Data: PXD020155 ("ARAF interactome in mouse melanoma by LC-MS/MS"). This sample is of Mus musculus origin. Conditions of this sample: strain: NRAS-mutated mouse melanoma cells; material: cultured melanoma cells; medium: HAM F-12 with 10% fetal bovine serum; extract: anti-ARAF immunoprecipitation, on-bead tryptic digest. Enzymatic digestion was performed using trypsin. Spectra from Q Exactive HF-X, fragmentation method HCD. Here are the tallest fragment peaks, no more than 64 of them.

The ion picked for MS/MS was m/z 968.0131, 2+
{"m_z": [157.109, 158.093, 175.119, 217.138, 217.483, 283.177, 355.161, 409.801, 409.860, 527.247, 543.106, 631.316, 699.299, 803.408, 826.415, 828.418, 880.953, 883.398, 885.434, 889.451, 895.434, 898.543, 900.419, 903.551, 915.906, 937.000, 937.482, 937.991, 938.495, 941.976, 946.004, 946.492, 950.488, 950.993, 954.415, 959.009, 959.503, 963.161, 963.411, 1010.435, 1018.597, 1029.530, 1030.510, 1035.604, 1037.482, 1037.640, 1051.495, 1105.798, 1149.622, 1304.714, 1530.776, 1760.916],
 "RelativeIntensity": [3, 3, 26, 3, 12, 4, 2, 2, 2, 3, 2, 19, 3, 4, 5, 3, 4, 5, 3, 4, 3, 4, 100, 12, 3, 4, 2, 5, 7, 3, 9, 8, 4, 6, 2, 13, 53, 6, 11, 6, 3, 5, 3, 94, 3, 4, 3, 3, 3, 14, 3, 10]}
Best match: RTFPEPGDHPGVLATGKR - strong
Mods: none
Elemental formula: C85H135N27O25
Calculated monoisotopic mass: 1934.0122 Da
Share of listed intensity explained: 68%
Bonds covered: 5 of 17
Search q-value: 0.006
Source protein: Uridine-cytidine kinase 1 (Uck1, P52623)
Location: 250-267
Precursor neutral mass: 1934.012 Da
Identified fragments:
b8 900.419
y10 1035.604
precursor-NH3^2 959.503
y1 175.119
b5 631.316
y13 1304.714
precursor-H2O^2 959.009
b17 1760.916
b8-NH3 883.398
b17^2 880.953
y9 898.543
y15 1530.776
b9 1037.482
y1-NH3 158.093
y1-H2O 157.109